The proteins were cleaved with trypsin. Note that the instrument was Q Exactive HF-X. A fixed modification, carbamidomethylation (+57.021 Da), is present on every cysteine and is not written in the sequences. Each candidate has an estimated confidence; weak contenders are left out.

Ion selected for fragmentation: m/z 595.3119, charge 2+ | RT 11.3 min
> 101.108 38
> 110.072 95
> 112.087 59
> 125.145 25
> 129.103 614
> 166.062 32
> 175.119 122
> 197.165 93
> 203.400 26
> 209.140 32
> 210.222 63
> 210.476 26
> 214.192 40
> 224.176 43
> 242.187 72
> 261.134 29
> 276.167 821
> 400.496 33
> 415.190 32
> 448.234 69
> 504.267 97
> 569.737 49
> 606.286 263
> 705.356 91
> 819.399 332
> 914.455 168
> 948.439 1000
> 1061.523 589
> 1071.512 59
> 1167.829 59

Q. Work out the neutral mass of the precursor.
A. 1188.609 Da, found by subtracting 1.00728 from the m/z and multiplying the difference by 2.

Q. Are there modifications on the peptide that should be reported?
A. No modifications to list.

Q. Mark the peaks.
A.
- 101.108: a_1
- 112.087: immonium R-NH3
- 175.119: y_1
- 214.192: a_2
- 224.176: b_2-H2O
- 242.187: b_2
- 276.167: y_2
- 606.286: y_5
- 705.356: y_6
- 819.399: y_7
- 914.455: b_8
- 948.439: y_8
- 1061.523: y_9

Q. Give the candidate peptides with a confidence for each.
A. KIENVNTDTR
Confidence: confident

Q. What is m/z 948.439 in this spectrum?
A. mz=948.439; ion=y_8; description=the last 8 residues (ENVNTDTR), charge 1+

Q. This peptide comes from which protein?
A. Peptidyl-prolyl cis-trans isomerase (Ppib, A0A7M6UEA8), residues 167 to 176.

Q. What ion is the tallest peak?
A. mz=948.439; ion=y_8; description=the last 8 residues (ENVNTDTR), charge 1+

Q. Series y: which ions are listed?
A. y1, y2, y5, y6, y7, y8 and y9.